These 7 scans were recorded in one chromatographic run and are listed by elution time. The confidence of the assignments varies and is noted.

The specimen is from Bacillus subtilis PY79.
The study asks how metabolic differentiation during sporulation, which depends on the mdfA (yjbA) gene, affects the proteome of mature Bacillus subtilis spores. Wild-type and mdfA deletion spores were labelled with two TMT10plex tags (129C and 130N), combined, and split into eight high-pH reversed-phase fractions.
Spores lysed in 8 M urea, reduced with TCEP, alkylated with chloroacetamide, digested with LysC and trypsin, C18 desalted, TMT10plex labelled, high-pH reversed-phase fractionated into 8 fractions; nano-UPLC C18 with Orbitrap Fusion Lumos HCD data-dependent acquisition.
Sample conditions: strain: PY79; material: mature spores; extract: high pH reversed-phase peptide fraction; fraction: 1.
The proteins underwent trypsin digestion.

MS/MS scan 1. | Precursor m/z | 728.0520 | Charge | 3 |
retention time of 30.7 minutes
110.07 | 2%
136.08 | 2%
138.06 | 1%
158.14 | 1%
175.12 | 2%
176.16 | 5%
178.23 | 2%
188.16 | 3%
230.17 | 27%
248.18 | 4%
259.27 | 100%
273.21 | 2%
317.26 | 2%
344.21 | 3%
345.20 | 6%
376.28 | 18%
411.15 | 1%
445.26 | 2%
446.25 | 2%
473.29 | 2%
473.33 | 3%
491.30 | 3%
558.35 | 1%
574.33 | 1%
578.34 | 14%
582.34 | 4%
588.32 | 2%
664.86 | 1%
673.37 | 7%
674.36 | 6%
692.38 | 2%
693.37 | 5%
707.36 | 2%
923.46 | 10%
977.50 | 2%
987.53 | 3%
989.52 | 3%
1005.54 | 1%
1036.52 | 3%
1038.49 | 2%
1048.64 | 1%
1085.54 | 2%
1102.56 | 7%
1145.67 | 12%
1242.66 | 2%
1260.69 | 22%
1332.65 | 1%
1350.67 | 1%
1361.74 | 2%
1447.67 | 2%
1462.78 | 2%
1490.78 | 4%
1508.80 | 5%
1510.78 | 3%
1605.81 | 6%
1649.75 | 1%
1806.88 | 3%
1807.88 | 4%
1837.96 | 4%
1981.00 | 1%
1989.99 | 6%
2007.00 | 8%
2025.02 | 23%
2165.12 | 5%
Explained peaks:
376.28: y_1+
491.30: y_2+
578.34: y_3+
692.38: y_4+
344.21: b_1+
445.26: b_2+
558.35: b_3+
673.37: b_4+
1145.67: b_6+
1260.69: b_7+
1361.74: b_8+
1490.78: b_9+
1806.88: b_12+
473.29: y_2-H2O+
1462.78: a_9+
588.32: int(DK(tmt)D)
230.17: tag ion
1807.88: b_12+ iso1
Proposed sequence: (tmt)-NTLDK(tmt)DN(deam)TENSDK(tmt)
Chance of being right: 0.80
Alternatives: (tmt)-N(deam)TLDK(tmt)DNTENSDK(tmt) (confidence 0.15)

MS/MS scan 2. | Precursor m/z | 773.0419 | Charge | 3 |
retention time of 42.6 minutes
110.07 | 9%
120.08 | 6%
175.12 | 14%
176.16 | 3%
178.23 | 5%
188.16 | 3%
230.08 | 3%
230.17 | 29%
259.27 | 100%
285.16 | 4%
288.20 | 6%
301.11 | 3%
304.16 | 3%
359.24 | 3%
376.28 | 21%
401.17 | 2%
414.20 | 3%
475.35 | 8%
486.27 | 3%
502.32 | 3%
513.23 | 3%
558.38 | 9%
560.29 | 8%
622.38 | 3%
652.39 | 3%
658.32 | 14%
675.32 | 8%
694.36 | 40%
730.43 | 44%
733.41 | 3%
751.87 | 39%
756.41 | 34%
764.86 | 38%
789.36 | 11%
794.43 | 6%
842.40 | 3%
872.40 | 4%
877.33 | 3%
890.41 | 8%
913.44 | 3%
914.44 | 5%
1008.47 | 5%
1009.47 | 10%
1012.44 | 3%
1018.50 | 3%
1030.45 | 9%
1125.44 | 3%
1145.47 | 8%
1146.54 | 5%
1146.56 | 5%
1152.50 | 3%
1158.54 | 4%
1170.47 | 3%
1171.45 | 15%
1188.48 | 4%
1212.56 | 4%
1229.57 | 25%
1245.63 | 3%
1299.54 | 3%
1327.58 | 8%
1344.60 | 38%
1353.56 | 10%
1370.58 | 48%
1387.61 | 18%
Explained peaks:
376.28: y_1+
475.35: y_2+
622.38: y_3+
794.43: y_5+
560.29: b_3+
675.32: b_4+
789.36: b_5+
890.41: b_6+
1152.50: b_8+
558.38: y_3-CH4SO+
730.43: y_5-CH4SO+
872.40: b_6-H2O+
120.08: immonium F
230.17: tag ion
Proposed sequence: (tmt)-NSEN(deam)NTFDASNVGN(deam)M(ox)VK(tmt)
Chance of being right: 0.75
Alternatives: (tmt)-NSEN(deam)NTFDASNVGNM(ox)VK(tmt) isolated at M+1 (confidence 0.10); something else (confidence 0.15)

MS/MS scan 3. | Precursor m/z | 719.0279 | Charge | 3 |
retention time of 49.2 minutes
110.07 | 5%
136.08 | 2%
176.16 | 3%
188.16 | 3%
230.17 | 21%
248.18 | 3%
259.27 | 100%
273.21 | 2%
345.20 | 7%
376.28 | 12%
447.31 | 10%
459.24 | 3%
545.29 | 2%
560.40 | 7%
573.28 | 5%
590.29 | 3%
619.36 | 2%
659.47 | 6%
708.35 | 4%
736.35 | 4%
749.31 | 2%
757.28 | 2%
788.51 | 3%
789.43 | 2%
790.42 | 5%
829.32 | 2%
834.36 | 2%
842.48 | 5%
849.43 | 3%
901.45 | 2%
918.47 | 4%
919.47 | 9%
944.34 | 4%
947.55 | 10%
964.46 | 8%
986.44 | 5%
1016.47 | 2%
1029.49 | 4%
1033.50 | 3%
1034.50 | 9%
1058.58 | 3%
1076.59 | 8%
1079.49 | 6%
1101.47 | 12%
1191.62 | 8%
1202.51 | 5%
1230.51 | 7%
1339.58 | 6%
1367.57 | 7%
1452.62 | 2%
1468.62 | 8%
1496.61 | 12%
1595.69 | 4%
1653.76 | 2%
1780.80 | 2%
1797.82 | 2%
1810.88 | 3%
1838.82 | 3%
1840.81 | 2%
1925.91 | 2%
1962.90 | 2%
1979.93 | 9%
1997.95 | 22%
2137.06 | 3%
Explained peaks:
376.28: y_1+
447.31: y_2+
560.40: y_3+
659.47: y_4+
788.51: y_5+
1076.59: y_7+
1191.62: y_8+
1810.88: y_13+
345.20: b_1+
459.24: b_2+
573.28: b_3+
736.35: b_4+
849.43: b_5+
964.46: b_6+
1079.49: b_7+
1230.51: b_8+
1367.57: b_9+
1496.61: b_10+
1595.69: b_11+
1058.58: y_7-H2O+
545.29: a_3+
708.35: a_4+
1202.51: a_8+
1339.58: a_9+
1468.62: a_10+
110.07: immonium H
136.08: immonium Y
230.17: tag ion
Proposed sequence: (tmt)-DNNYLDDEHEVIAK(tmt) with a sodium ion in place of a proton (+21.982 Da) (unlocalised)
Chance of being right: 0.90

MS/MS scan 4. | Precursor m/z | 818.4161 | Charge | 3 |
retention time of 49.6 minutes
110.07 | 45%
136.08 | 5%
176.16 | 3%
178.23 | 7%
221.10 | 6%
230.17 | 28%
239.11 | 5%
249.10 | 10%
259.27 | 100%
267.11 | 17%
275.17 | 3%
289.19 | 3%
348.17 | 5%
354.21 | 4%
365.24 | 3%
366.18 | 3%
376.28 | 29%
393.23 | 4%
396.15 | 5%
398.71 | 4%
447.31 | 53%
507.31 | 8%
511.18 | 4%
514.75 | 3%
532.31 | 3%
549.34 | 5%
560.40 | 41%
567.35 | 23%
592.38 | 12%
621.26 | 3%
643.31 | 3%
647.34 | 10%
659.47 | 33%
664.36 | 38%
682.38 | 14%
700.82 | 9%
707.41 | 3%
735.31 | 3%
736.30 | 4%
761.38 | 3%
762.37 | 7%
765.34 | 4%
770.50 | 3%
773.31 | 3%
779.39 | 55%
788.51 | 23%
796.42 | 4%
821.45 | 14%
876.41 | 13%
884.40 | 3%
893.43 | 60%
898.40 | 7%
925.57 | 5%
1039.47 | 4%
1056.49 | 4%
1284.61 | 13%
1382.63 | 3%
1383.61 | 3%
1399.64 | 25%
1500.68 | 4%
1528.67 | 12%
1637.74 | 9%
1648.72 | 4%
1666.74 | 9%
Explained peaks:
376.28: y_1+
447.31: y_2+
560.40: y_3+
659.47: y_4+
788.51: y_5+
925.57: y_6+
393.23: b_1+
549.34: b_2+
275.17: b_2++
664.36: b_3+
779.39: b_4+
893.43: b_5+
1056.49: b_6+
1284.61: b_8+
1399.64: b_9+
1528.67: b_10+
770.50: y_5-H2O+
532.31: b_2-NH3+
647.34: b_3-NH3+
761.38: b_4-H2O+
762.37: b_4-NH3+
876.41: b_5-NH3+
1648.72: b_11-NH3+
365.24: a_1+
1500.68: a_10+
239.11: int(EH-CO)
249.10: int(EH-H2O)
267.11: int(EH)
348.17: int(HEV-H2O)
366.18: int(HEV)
396.15: int(EHE)
511.18: int(DEHE)
110.07: immonium H
136.08: immonium Y
230.17: tag ion
Proposed sequence: (tmt)-YRDN(deam)NYLDDEHEVIAK(tmt)
Chance of being right: 0.95
Residues the ladder does not order: L7-D8

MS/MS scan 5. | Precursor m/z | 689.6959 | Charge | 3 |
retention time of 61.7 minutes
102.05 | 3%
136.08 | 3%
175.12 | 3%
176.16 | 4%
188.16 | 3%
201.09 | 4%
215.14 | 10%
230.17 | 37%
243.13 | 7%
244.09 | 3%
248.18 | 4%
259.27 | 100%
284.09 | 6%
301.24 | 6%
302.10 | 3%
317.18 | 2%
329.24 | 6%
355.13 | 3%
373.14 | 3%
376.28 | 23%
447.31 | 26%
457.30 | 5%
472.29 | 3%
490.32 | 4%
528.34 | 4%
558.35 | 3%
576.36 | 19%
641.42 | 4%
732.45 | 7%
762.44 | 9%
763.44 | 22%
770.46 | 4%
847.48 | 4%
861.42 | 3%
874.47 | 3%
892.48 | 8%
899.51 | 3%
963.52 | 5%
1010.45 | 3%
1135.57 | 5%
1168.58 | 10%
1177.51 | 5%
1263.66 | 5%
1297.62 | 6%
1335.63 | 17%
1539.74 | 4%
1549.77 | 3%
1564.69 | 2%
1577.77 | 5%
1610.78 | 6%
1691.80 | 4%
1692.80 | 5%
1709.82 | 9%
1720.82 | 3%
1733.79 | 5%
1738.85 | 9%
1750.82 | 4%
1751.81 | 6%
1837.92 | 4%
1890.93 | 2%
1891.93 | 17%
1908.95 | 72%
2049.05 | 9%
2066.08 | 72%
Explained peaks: nothing assigned
Proposed sequence: unidentified

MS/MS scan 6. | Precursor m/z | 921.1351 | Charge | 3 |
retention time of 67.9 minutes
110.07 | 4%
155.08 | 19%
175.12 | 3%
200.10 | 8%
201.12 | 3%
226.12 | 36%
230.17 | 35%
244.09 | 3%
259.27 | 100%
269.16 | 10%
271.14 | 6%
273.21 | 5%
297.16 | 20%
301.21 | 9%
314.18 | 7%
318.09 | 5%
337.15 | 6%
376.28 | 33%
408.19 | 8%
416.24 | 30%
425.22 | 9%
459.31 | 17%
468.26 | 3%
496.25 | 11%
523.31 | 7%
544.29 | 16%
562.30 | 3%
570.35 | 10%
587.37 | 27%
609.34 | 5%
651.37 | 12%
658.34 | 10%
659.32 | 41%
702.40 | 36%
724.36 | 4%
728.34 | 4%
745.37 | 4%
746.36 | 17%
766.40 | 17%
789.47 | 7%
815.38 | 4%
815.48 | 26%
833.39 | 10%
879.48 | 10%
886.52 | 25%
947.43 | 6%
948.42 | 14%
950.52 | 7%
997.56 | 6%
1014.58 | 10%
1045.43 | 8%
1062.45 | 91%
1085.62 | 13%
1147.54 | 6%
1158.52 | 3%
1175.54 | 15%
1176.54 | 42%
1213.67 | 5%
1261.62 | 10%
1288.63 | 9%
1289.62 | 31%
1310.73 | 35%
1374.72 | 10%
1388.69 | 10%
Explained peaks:
376.28: y_1+
523.31: y_2+
651.37: y_3+
766.40: y_4+
879.48: y_5+
950.52: y_6+
1374.72: y_11+
301.21: b_1+
416.24: b_2+
544.29: b_3+
659.32: b_4+
746.36: b_5+
833.39: b_6+
947.43: b_7+
1062.45: b_8+
1175.54: b_9+
1288.63: b_10+
459.31: y_2-CH4SO+
587.37: y_3-CH4SO+
702.40: y_4-CH4SO+
815.48: y_5-CH4SO+
886.52: y_6-CH4SO+
1014.58: y_7-CH4SO+
1085.62: y_8-CH4SO+
1213.67: y_10-CH4SO+
1310.73: y_11-CH4SO+
728.34: b_5-H2O+
815.38: b_6-H2O+
1045.43: b_8-NH3+
1158.52: b_9-NH3+
273.21: a_1+
1147.54: a_9+
200.10: int(GAA)
226.12: int(PGA)
271.14: int(AAQ)
297.16: int(PGAA)
425.22: int(PGAAQ)
496.25: int(PGAAQA)
230.17: tag ion
Proposed sequence: (tmt)-AN(deam)QN(deam)SSNDLLVPGAAQAIDQM(ox)K(tmt)
Chance of being right: 0.98
Residues the ladder does not order: P12-Q16

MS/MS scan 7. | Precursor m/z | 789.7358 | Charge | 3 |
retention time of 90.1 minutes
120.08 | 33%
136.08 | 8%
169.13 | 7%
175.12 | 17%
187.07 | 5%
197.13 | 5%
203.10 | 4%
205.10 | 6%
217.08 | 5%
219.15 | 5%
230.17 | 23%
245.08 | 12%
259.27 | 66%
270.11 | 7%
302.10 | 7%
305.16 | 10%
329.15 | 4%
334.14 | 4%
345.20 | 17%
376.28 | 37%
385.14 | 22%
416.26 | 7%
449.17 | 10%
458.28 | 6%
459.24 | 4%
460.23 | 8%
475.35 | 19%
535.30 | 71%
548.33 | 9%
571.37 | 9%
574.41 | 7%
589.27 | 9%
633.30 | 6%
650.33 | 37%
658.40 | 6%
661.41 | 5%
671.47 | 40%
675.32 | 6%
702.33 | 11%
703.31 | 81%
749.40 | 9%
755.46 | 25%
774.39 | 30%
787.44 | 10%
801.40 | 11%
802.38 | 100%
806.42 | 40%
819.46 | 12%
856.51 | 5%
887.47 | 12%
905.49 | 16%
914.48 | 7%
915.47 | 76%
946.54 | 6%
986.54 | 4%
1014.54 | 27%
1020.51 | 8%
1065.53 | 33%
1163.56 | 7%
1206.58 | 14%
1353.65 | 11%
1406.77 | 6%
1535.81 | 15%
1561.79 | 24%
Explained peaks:
175.12: y_1+
535.30: y_5+
650.33: y_6+
749.40: y_7+
806.42: y_8+
905.49: y_9+
1020.51: y_10+
1206.58: y_12+
1353.65: y_13+
459.24: b_2+
702.33: b_4+
801.40: b_5+
914.48: b_6+
305.16: y_2-NH3+
633.30: y_6-NH3+
302.10: int(GED)
329.15: int(GVN(deam)G)
334.14: int(FGE)
449.17: int(FGED)
120.08: immonium F
230.17: tag ion
Proposed sequence: (tmt)-NDENVLVFGEDVGVN(deam)GGVFR isolated at M+1
Chance of being right: 0.45
Alternatives: something else (confidence 0.55)